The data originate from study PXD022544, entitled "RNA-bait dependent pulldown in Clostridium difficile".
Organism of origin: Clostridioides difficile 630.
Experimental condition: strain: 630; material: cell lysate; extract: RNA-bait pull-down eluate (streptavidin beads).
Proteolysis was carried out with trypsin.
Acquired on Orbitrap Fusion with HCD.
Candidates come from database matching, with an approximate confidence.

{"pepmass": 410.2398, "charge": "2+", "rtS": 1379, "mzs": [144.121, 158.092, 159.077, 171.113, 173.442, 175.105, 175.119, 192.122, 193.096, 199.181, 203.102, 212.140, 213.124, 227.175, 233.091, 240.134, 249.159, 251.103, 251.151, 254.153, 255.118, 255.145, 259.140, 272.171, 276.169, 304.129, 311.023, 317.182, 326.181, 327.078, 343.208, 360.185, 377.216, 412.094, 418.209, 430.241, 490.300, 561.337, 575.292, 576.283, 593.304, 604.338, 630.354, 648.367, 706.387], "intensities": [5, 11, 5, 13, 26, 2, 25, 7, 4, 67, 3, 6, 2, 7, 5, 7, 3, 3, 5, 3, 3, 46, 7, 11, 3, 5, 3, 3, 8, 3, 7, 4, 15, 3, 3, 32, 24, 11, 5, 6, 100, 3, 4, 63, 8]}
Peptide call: LIYSAPR (prob. 99%)
Modified residues: none; Calculated mass: 818.4650 Da; Precursor mass error: +0.0 ppm; Matched intensity: 59%; Bonds covered: 6 of 6; From protein: Peptidase, U32 family (CD630_07030, Q189P9); Position in protein: 636-642; Species: Clostridioides difficile
Explained peaks: 158.09: y1-NH3+, 159.08: int. SA, 175.12: y1+, 199.18: a2+, 227.18: b2+, 233.09: int. YS-H2O, 251.10: int. YS, 255.15: y2-NH3+, 272.17: y2+, 326.18: y3-NH3+, 343.21: y3+, 430.24: y4+, 575.29: y5-H2O+, 576.28: y5-NH3+, 593.30: y5+, 706.39: y6+